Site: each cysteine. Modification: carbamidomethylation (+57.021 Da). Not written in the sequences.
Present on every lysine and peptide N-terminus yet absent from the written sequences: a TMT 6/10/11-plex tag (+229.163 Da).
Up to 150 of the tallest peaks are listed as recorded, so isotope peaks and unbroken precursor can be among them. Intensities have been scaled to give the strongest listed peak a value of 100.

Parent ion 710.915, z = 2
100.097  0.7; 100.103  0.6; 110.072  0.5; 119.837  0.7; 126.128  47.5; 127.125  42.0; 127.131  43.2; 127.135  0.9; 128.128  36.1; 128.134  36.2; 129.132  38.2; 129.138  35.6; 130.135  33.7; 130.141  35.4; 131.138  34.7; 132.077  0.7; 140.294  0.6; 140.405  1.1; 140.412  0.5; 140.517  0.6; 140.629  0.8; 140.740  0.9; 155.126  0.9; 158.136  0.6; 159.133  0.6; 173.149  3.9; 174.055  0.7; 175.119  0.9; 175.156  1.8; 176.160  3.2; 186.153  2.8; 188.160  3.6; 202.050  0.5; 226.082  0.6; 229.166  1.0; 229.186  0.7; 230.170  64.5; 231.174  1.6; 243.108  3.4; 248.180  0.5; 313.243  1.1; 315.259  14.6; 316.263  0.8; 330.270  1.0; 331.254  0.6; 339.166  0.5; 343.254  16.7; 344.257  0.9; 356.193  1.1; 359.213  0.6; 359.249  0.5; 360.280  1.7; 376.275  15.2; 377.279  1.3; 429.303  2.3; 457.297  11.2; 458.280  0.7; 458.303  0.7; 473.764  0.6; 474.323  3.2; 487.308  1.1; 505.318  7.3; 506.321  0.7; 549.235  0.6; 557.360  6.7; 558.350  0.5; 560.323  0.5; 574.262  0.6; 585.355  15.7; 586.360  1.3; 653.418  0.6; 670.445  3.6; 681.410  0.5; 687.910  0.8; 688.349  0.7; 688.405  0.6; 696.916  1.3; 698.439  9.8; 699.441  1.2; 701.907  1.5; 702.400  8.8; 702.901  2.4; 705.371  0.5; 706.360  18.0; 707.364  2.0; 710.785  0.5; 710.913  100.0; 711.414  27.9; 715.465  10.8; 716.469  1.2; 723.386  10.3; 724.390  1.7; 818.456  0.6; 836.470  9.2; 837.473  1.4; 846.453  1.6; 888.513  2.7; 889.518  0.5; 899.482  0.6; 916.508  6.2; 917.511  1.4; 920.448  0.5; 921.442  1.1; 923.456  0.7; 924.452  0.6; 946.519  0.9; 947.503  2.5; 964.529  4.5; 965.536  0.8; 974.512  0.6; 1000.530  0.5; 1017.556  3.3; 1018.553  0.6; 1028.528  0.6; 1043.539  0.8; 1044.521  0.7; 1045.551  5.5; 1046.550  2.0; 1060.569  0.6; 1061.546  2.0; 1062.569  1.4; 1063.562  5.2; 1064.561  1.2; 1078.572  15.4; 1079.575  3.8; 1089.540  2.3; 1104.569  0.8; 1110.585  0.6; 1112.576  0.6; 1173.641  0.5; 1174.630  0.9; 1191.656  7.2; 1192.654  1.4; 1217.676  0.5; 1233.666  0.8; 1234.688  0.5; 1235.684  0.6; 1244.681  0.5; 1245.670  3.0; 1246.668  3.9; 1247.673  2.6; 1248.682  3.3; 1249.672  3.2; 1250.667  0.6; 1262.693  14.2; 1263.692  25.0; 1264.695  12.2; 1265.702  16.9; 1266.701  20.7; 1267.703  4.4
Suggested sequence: LNQLW(+31.99)EK
Confidence: strong, 90%
Runners-up: -
Mods: dioxidation on W5
Intensity explained: 80%
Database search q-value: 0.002
Protein match: Alpha-2-macroglobulin receptor-associated protein (Lrpap1, Q99068)
Residues: 62-68
Measured neutral mass: 1419.815 Da
Ion assignments:
reporter 126.128
reporter 127.125
reporter 127.131
reporter 127.135
reporter 128.128
reporter 128.134
reporter 129.132
reporter 129.138
reporter 130.135
reporter 130.141
reporter 131.138
tag ion 230.170
tag ion iso1 231.174
NQ internal 243.108
a1 315.259
a1 iso1 316.263
b1 343.254
b1 iso1 344.257
NQL internal 356.193
y1-NH3 359.249
y1 376.275
y1 iso1 377.279
a2 429.303
b2 457.297
b2 iso1 458.303
y5-H2O^2 473.764
y2-H2O 487.308
y2 505.318
y2 iso1 506.321
a3 557.360
NQLW(+31.99) internal 574.262
b3 585.355
b3 iso1 586.360
a4 670.445
b4-NH3 681.410
b4 698.439
b4 iso1 699.441
prec-H2O^2 701.907
prec-NH3^2 702.400
prec-NH3^2 iso1 702.901
y3-H2O 705.371
y3-NH3 706.360
y3-NH3 iso1 707.364
prec^2 710.913
prec^2 iso1 711.414
y3 723.386
y3 iso1 724.390
y4-H2O 818.456
y4 836.470
y4 iso1 837.473
a5 888.513
a5 iso1 889.518
b5-NH3 899.482
b5 916.508
b5 iso1 917.511
y5-H2O 946.519
y5-NH3 947.503
y5 964.529
y5 iso1 965.536
a6 1017.556
a6 iso1 1018.553
b6-NH3 1028.528
b6 1045.551
b6 iso1 1046.550
y6-H2O 1060.569
y6-NH3 1061.546
y6 1078.572
y6 iso1 1079.575

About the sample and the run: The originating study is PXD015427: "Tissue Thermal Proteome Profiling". The sample was taken from Rattus norvegicus. The digestion used trypsin. Run on Q Exactive, fragmented with HCD.